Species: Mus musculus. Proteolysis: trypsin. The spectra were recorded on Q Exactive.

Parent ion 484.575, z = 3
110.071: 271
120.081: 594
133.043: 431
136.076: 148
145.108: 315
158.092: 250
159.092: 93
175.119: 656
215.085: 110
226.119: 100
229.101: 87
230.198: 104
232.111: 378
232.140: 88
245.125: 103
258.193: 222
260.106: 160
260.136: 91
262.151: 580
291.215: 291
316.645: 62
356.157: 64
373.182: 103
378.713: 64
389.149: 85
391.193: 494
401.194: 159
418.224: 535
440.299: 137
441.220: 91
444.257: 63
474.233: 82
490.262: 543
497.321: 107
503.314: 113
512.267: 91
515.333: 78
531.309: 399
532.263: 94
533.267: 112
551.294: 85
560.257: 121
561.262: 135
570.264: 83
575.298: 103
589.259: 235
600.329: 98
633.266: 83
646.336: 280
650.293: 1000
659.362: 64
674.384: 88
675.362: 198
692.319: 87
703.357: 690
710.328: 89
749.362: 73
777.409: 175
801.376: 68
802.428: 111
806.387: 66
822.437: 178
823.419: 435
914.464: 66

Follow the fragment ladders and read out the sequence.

The neutral mass calculated from the precursor m/z 484.575 and charge 3+ is 1450.703 Da.

y fragments, read from the C-terminus, starting with one water and one proton (19.018):
y1 175.119: +156.101 = R
y2 262.151: +87.032 = S
y3 391.193: +129.042 = E
y4 490.262: +99.069 = V
y5 650.293: +160.031 = C(+57.02)
y6 749.362: +99.069 = V
y7 806.387: +57.025 = G
Taking the last y ion from MH+ leaves 645.32 = an unread stretch

b ladder, read from the N-terminal end, beginning with a proton (1.007):
b1 258.193: +257.186 = L/I with the terminal +144.10
b2 418.224: +160.031 = C(+57.02)
b3 531.309: +113.085 = L/I
b4 646.336: +115.027 = possibly D
b5 703.357: +57.021 = G
b6 802.428: +99.071 = V

Putting the steps together: [iTRAQ4plex]-LC[Carbamidomethyl]L{115.027}GVC[Carbamidomethyl]VESR. This is not a full sequence. I and L are not distinguished.

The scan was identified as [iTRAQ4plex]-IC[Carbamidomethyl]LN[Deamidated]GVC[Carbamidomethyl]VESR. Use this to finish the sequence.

115.027 Da is N[Deamidated], whose residues add up to 115.027.
Whole peptide: calculated 1450.703 Da, measured 1450.703.

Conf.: 99%
Annotation: {"133.043": "imm C(cam)", "145.108": "cleaved tag", "158.092": "y1-17", "175.119": "y1", "230.198": "a1", "232.111": "int(VC[Carbamidomethyl]-28)", "245.125": "y2-17", "258.193": "b1", "260.106": "int(VC[Carbamidomethyl])", "262.151": "y2", "316.645": "y5-18(2+)", "373.182": "y3-18", "389.149": "int(C[Carbamidomethyl]LN[Deamidated])", "391.193": "y3", "418.224": "b2", "490.262": "y4", "503.314": "a3", "531.309": "b3", "589.259": "y10-17(2+)", "633.266": "y5-17", "646.336": "b4", "650.293": "y5", "675.362": "a5", "703.357": "b5", "749.362": "y6", "802.428": "b6", "806.387": "y7"}